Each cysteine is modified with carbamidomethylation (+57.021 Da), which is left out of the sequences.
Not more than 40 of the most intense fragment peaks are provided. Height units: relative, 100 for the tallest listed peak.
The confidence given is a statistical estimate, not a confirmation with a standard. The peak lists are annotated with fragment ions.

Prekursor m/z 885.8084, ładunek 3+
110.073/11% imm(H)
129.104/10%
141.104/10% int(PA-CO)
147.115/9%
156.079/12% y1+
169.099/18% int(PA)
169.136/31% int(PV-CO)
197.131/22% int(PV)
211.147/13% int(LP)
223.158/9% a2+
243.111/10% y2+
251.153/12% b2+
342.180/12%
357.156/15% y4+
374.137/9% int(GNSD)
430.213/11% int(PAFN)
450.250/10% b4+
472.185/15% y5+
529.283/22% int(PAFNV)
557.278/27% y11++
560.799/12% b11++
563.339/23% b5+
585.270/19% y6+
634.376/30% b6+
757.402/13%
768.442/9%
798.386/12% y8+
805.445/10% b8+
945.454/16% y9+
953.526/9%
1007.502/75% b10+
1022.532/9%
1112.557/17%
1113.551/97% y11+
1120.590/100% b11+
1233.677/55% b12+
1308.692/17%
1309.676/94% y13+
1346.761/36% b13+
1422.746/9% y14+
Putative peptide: HIAQLAGNSDLILPVPAFNVIN[Deamidated]GGSH - confident, 99%
Mods: deamidation on N22
Formula: C119H187N33O36
Error: +8.2 ppm
Matched intensity: 89%
Protein: Gamma-enolase (ENO2, P09104)
Taxon: Homo sapiens
Observed mass: 2654.403 Da
Residues whose order the peaks leave open: H1-I2, A3-Q4, G7-N8, S9-D10, P14-V15, P16-A17, N19-V20

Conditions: Origin (species): Homo sapiens. Fragmented using HCD.